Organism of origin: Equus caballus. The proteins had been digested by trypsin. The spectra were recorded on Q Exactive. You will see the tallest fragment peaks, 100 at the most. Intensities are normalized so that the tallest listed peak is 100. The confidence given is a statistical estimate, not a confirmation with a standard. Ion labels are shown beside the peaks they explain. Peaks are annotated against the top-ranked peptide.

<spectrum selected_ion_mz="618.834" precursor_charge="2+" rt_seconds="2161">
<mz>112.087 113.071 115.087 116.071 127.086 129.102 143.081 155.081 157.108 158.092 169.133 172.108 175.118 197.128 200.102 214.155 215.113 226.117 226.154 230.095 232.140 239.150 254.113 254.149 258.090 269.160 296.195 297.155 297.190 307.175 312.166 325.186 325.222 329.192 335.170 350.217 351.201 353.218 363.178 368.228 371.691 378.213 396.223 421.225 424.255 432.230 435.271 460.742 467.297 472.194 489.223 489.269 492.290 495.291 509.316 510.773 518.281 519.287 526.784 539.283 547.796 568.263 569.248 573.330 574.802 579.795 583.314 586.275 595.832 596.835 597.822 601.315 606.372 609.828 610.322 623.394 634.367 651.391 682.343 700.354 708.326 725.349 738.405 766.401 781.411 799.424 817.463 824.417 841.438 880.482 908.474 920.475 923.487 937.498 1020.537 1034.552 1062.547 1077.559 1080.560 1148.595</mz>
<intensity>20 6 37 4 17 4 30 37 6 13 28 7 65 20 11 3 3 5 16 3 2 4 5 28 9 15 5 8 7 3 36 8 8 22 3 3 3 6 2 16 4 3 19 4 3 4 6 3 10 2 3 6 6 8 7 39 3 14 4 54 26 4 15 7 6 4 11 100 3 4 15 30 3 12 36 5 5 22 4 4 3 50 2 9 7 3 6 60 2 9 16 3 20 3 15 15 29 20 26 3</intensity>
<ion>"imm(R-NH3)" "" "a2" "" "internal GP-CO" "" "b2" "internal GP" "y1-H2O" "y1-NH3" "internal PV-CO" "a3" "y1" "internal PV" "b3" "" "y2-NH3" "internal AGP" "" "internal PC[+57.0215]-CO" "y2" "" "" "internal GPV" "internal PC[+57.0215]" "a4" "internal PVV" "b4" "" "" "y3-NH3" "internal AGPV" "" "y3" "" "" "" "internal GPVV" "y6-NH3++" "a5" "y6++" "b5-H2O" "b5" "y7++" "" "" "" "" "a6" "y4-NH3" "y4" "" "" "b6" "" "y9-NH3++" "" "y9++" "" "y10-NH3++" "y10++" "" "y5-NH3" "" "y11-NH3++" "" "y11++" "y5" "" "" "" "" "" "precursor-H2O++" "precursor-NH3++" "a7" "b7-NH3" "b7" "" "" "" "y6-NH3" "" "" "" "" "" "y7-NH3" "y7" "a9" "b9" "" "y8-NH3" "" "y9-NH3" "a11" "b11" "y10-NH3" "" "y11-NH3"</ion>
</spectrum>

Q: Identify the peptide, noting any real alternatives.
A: AAGPVVRPC[+57.0215]PGR
P(correct): 99%